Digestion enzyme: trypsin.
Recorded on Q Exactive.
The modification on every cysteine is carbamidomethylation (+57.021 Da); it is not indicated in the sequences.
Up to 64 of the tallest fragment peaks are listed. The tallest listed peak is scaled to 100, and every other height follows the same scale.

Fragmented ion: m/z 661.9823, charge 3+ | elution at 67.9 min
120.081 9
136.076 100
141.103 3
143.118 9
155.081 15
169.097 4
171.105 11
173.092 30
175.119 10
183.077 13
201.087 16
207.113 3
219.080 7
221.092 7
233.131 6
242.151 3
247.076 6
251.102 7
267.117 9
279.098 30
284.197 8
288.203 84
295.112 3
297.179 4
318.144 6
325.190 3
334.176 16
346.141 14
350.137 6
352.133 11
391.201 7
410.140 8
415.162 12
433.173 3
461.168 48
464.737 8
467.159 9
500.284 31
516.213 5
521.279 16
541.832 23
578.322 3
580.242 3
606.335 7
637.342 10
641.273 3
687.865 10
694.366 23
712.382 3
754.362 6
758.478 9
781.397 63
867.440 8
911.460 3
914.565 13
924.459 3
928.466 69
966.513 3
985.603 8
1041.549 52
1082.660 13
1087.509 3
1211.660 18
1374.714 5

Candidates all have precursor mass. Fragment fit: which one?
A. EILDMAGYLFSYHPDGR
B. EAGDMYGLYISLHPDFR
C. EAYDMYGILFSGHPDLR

Answer: C

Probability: 99%
Interpreted peaks:
F immonium: 120.081
Y immonium: 136.076
a2: 173.092
y1: 175.119
b2-H2O: 183.077
b2: 201.087
int DM-CO: 219.080
int YG: 221.092
int DM: 247.076
int YD-CO: 251.102
int MY-CO: 267.117
int YD: 279.098
int GIL: 284.197
y2: 288.203
int MY: 295.112
int YGI: 334.176
b3-H2O: 346.141
int AYD: 350.137
int MYG: 352.133
y7++: 391.201
int YDM: 410.140
b4-H2O: 461.168
y8++: 464.737
int DMYG: 467.159
y4: 500.284
y9++: 521.279
y11++: 606.335
y5: 637.342
y12++: 687.865
y6: 694.366
y7: 781.397
y8: 928.466
y9: 1041.549
y11: 1211.660
y12: 1374.714
Probably mixed in: AGIPAGVLQIVTGK (2+, m/z 662.40): b3 242.151, y7 758.478, y9 914.565, y10 985.603, y11 1082.660